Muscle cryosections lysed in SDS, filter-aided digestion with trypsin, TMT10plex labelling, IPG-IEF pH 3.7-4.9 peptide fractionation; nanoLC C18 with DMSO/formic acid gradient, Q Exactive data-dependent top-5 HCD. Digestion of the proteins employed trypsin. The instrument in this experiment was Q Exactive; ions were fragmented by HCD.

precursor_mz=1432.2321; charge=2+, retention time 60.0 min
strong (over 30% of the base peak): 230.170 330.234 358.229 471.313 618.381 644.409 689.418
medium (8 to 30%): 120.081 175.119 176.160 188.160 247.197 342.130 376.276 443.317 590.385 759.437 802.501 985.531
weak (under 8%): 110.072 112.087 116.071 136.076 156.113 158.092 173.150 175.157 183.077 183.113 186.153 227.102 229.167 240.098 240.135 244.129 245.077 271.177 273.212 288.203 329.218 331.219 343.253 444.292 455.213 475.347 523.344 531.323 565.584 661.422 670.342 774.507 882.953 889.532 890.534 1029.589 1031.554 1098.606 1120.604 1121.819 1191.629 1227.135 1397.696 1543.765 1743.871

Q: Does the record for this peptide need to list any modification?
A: Yes, the peptide bears a TMT 6/10/11-plex tag on the N-terminus and carbamidomethylation on C7.

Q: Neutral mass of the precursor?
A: Neutral mass: 2862.450 Da; formula: (m/z − 1.00728) × 2.

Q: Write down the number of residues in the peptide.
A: 24 amino acid residues.

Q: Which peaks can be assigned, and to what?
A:
* 112.087 = imm R-NH3
* 120.081 = imm F
* 158.092 = y1-NH3
* 175.119 = y1
* 227.102 = int. PE
* 230.170 = intact tag
* 244.129 = int. SGV
* 245.077 = int. ED
* 271.177 = y2-NH3
* 288.203 = y2
* 330.234 = a1
* 342.130 = int. PED
* 358.229 = b1
* 443.317 = a2
* 444.292 = y4
* 455.213 = int. LPED
* 471.313 = b2
* 531.323 = y5
* 590.385 = a3
* 618.381 = b3
* 644.409 = y6
* 661.422 = a4
* 689.418 = b4
* 759.437 = y7
* 774.507 = a5
* 802.501 = b5
* 889.532 = b6
* 890.534 = b6 isotope
* 985.531 = y9
* 1031.554 = b7-H2O
* 1098.606 = y10
* 1120.604 = b8
* 1191.629 = b9
* 1543.765 = y14
* 1743.871 = y16

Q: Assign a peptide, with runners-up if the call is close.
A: [TMT6plex]-QLFALSC[Carbamidomethyl]AAEEQGMLPEDLSGVIR - firm, 99%